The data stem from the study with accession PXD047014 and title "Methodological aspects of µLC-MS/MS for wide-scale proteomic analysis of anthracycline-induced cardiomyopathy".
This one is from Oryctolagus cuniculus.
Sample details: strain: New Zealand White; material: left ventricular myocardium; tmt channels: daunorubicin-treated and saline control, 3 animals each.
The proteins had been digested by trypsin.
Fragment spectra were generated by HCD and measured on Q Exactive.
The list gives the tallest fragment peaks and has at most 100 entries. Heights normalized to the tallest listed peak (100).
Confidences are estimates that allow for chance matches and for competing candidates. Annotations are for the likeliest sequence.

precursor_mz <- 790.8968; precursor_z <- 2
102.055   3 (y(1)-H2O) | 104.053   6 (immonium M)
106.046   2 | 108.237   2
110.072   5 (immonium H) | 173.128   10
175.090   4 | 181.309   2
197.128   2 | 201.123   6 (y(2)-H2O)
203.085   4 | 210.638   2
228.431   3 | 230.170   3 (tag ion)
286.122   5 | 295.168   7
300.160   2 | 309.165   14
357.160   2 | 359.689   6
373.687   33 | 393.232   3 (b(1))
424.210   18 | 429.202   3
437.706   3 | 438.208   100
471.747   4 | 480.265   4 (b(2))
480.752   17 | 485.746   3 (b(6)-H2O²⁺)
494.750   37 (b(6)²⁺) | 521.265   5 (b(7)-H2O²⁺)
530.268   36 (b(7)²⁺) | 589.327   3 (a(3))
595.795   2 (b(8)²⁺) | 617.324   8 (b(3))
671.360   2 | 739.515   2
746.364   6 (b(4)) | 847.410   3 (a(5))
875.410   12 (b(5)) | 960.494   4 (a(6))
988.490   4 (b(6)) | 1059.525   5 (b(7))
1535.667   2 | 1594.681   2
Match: (tmt)-YSHEEIAMATVT (99%)
Mods: a TMT 6/10/11-plex tag on the N-terminus; Calculated mass: 1579.7755 Da; Intensity explained: 38%; Backbone bonds with an ion: 8 of 11; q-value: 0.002; From protein: Fructose-bisphosphate aldolase A (ALDOA, P00883); Precursor neutral mass: 1579.779 Da; Peptide ends: one end was not made by the enzyme; Order taken from the database: A9-T12